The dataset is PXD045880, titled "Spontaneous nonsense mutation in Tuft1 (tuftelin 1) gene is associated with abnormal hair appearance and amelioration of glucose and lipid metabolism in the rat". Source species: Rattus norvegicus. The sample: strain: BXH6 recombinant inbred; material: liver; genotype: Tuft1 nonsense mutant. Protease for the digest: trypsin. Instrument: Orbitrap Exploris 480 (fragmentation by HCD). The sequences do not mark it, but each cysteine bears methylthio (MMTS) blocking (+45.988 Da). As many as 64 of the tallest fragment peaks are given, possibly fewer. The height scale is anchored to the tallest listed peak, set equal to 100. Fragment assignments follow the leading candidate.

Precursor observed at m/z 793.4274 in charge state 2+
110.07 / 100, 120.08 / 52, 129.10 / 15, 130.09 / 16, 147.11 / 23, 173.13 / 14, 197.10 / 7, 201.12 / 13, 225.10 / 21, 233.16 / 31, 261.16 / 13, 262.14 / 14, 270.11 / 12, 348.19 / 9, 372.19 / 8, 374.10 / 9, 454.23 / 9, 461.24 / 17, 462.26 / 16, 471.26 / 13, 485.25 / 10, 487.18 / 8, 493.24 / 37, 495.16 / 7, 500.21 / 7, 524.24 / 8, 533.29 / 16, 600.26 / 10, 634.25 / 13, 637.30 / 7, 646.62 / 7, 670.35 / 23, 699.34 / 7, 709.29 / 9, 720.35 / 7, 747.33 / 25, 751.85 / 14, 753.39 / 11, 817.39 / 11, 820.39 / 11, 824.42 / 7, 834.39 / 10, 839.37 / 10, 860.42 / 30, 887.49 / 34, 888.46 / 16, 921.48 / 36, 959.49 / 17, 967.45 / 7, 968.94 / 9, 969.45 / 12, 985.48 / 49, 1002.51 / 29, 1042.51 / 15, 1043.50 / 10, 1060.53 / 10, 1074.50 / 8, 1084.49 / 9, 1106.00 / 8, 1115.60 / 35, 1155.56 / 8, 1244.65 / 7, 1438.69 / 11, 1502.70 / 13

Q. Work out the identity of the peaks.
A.
* 129.10 = y1-18
* 130.09 = y1-17
* 147.11 = y1
* 173.13 = a2
* 201.12 = b2
* 261.16 = y3
* 348.19 = y4
* 372.19 = b4
* 454.23 = b5-17
* 471.26 = b5
* 493.24 = y10-17(2+)
* 887.49 = y9
* 985.48 = y10-17
* 1002.51 = y10
* 1115.60 = y11

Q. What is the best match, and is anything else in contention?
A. SLGNVIDPDTIISGGK
Estimated probability: 0.99
Other possibilities: nothing close

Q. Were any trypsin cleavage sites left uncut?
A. It has none.

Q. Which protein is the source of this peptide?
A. Isoleucine--tRNA ligase, mitochondrial (Iars2, A0A0G2K261), residues 668 to 683.

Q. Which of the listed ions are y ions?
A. y1, y3, y4, y9, y10 and y11.